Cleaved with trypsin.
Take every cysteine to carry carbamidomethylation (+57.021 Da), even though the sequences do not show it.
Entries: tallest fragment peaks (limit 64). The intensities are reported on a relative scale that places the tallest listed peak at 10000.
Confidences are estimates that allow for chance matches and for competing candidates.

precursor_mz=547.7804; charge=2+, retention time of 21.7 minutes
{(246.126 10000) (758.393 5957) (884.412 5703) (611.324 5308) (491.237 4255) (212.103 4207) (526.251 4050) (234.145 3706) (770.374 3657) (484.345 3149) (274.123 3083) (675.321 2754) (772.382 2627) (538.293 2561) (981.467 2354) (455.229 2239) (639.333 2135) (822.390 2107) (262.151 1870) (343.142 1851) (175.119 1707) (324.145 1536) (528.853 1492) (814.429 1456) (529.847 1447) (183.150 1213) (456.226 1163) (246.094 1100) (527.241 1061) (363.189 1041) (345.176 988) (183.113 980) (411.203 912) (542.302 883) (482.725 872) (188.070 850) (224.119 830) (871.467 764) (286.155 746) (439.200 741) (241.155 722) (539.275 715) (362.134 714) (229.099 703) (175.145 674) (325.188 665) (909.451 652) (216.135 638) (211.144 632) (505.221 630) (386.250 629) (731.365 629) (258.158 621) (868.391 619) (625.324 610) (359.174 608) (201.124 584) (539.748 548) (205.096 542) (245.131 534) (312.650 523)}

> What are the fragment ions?
234.145 → y2
363.189 → y3
526.251 → y4
639.333 → y5
770.374 → y6
884.412 → y7
981.467 → y8
491.237 → y8++
211.144 → b2
325.188 → b3
456.226 → b4
216.135 → y2-H2O
345.176 → y3-H2O
482.725 → y8-NH3++
439.200 → b4-NH3
183.150 → a2
539.275 → prec-NH3++
343.142 → internal PNM
359.174 → internal NMI

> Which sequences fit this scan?
#1 LPNMIYESK - very strong, 99%

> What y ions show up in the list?
y2, y3, y4, y5, y6, y7 and y8.